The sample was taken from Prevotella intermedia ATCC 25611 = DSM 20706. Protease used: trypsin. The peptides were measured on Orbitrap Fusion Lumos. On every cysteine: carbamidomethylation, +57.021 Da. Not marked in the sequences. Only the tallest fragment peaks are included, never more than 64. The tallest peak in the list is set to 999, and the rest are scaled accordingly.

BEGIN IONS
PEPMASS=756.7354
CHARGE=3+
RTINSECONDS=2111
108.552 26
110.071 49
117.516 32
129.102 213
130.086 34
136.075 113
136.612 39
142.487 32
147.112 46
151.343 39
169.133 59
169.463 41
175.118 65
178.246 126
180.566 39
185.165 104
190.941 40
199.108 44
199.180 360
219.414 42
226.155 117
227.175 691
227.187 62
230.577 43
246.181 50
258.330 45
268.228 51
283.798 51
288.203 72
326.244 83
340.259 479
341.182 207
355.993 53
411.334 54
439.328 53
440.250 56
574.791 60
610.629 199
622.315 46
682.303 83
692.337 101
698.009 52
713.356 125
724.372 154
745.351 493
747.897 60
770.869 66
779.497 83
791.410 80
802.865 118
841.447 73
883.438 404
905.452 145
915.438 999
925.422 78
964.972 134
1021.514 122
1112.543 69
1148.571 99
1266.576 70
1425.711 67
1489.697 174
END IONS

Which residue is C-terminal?
Arginine, i.e. R.

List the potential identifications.
LLLVPKDPEDDKNVQM(ox)EIR - 99%

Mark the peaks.
mz,ion
175.118,y1
288.203,y2
692.337,y5
791.410,y6
905.452,y7
1148.571,y9
574.791,y9++
1489.697,y12
745.351,y12++
802.865,y13++
915.438,y15++
964.972,y16++
1021.514,y17++
227.175,b2
340.259,b3
439.328,b4
779.497,b7
841.447,y7-CH4SO
713.356,y12-CH4SO++
770.869,y13-CH4SO++
883.438,y15-CH4SO++
199.180,a2
411.334,a4
226.155,PK internal
326.244,LLV internal
341.182,PKD internal
440.250,VPKD internal
682.303,PKDPED internal